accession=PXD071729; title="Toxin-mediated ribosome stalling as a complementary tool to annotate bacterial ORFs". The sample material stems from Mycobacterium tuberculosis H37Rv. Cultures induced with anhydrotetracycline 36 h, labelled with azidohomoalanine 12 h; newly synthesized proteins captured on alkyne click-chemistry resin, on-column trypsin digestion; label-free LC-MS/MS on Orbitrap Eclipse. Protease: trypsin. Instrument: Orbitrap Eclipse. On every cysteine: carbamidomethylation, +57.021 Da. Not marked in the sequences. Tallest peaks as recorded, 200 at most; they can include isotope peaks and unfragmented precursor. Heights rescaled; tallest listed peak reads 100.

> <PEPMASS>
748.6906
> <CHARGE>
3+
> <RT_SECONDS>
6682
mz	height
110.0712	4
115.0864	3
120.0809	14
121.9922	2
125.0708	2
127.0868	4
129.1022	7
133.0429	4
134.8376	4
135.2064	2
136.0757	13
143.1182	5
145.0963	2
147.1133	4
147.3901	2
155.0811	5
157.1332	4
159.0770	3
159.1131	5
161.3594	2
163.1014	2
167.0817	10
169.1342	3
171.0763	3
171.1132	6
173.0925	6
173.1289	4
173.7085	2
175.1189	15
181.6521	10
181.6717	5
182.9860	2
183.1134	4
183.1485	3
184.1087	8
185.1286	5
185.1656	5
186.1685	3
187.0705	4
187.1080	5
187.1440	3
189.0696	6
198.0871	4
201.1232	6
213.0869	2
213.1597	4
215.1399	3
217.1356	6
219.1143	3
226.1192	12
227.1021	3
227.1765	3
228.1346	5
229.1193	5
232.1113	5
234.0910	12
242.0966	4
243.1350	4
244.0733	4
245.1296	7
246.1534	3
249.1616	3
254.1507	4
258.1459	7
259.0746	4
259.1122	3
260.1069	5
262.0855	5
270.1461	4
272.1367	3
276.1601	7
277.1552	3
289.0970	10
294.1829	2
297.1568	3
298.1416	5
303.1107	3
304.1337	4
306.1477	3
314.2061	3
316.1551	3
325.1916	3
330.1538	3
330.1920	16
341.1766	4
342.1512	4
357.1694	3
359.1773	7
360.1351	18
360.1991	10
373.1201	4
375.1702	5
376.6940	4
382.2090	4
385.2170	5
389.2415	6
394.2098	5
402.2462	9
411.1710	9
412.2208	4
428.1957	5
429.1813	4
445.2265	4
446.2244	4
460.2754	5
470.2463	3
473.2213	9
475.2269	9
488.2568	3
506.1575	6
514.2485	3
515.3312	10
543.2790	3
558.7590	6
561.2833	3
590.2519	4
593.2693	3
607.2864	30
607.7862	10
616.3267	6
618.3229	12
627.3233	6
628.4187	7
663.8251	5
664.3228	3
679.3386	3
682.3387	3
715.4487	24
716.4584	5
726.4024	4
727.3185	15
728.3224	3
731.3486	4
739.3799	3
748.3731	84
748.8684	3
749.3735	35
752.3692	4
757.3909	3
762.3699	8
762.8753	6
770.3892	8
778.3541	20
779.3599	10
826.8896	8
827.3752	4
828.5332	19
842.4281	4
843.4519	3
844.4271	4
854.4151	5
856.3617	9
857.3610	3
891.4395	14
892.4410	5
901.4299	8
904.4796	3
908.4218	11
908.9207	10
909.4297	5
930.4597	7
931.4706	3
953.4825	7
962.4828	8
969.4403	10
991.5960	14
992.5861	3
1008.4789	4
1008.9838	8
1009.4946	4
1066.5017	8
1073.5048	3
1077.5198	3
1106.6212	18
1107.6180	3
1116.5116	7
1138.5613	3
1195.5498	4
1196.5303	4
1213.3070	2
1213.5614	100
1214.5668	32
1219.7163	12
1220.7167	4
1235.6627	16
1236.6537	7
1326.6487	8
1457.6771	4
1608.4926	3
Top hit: [Gln->pyro-Glu]-QMVSVATAM[Oxidation]IPFLEHDDANR [likely, 75%]; alternatively [Gln->pyro-Glu]-QM[Oxidation]VSVATAMIPFLEHDDANR [long shot, 15%]
Species: Mycobacterium tuberculosis; Measured neutral mass: 2243.050 Da
Peak identities for the leading candidate:
175.1189 → y1
360.1991 → y3
475.2269 → y4
590.2519 → y5
727.3185 → y6
856.3617 → y7
969.4403 → y8
1116.5116 → y9
558.7590 → y9^2+
1213.5614 → y10
607.2864 → y10^2+
1326.6487 → y11
663.8251 → y11^2+
342.1512 → b3
429.1813 → b4
272.1367 → y2-NH3
1195.5498 → y10-H2O
1196.5303 → y10-NH3
411.1710 → b4-H2O
854.4151 → b9-CH4SO
258.1459 → internal-SVA
110.0712 → Imm-H
120.0809 → Imm-F
607.7862 → y10^2+ 13C
664.3228 → y11^2+ 13C
728.3224 → y6 13C
857.3610 → y7 13C
1214.5668 → y10 13C